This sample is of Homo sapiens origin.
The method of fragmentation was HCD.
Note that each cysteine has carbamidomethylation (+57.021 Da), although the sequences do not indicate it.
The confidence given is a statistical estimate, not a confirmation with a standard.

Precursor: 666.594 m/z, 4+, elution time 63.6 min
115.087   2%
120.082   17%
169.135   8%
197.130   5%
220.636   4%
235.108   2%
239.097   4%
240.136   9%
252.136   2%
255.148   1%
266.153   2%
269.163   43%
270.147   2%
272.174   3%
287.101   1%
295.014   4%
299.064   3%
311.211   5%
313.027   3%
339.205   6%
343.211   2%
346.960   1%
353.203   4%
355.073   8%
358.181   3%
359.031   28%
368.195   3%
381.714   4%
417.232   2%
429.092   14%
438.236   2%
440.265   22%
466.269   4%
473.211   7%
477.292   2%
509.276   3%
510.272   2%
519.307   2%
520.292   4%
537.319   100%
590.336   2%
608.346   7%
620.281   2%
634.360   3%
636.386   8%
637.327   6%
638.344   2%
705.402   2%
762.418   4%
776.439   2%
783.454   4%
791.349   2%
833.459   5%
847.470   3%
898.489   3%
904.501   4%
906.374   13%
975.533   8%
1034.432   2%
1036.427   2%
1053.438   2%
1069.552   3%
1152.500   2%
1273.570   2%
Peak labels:
115.087,a2
120.082,F immonium
169.135,int PV-CO
197.130,int PV
220.636,y4 2+
240.136,b3
252.136,int PTA-H2O
255.148,y2-NH3
266.153,int PPA
269.163,y5 2+
270.147,int PTA
272.174,y2
287.101,int GND
311.211,a4
339.205,b4
343.211,y3
358.181,int PLM[+15.9949]
368.195,int PAAGA
438.236,int PTAPA
440.265,y4
466.269,int PVPTA
473.211,int PLM[+15.9949]D
509.276,int PTAPAA
520.292,y5-NH3
537.319,y5
590.336,b7-H2O
608.346,b7
620.281,int PLM[+15.9949]DF
636.386,y6
705.402,b8
776.439,b9
783.454,y7
847.470,b10
898.489,y8
904.501,b11
975.533,b12
1069.552,y10
Top hit: AAPVPTAPAAGAPLM[+15.9949]DFGNDFVPPAPR
Estimated confidence: 0.99
Theoretical neutral mass: 2662.3214 Da; Explained intensity: 71%; Source protein: Reticulon-4 (RTN4, Q9NQC3); Location: 65-91; Protein's organism: Homo sapiens